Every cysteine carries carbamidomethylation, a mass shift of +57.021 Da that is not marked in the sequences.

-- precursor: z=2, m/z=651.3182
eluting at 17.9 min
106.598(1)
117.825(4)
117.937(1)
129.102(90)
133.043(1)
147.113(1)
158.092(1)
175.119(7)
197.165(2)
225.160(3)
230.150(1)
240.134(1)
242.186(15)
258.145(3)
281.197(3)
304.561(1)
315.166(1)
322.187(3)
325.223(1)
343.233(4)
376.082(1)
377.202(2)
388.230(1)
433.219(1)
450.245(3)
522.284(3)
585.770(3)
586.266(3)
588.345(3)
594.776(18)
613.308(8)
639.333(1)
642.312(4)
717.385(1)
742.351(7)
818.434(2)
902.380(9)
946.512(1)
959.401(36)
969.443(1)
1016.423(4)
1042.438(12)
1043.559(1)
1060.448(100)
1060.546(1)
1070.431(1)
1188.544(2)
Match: LKTGCEYQFR
Probability: 99%
Lower-ranked matches: nothing close
Mods: only the fixed ones; Molecular formula: C57H88N16O17S; Calculated mass: 1300.6234 Da; Precursor error: -1.2 ppm; Intensity explained: 64%; Protein: Titin (TTN, Q8WZ42); Protein positions: 23232-23241; Species: Homo sapiens; Residues whose order the peaks leave open: none
Ion assignments: imm(C(cam)) at 133.043, y1-NH3 at 158.092, y1 at 175.119, b2-NH3 at 225.160, int(KT) at 230.150, b2 at 242.186, y2 at 322.187, b3-H2O at 325.223, b3 at 343.233, y3-NH3 at 433.219, y3 at 450.245, y9-H2O²⁺ at 585.770, y9-NH3²⁺ at 586.266, y9²⁺ at 594.776, y4 at 613.308, parent-H2O²⁺ at 642.312, y5 at 742.351, y6 at 902.380, y7 at 959.401, y8-H2O at 1042.438, y8 at 1060.448, y9 at 1188.544

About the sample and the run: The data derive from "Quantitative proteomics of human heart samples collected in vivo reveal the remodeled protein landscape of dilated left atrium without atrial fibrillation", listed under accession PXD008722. Sampled organism(s): Homo sapiens. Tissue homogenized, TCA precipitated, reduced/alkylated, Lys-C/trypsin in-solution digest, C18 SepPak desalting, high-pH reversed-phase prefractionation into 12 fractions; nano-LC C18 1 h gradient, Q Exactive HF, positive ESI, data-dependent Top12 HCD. Conditions of this sample: material: right atrium biopsy; clinical group: mitral valve regurgitation; fraction: 10. Protease: trypsin. Dissociation method: HCD.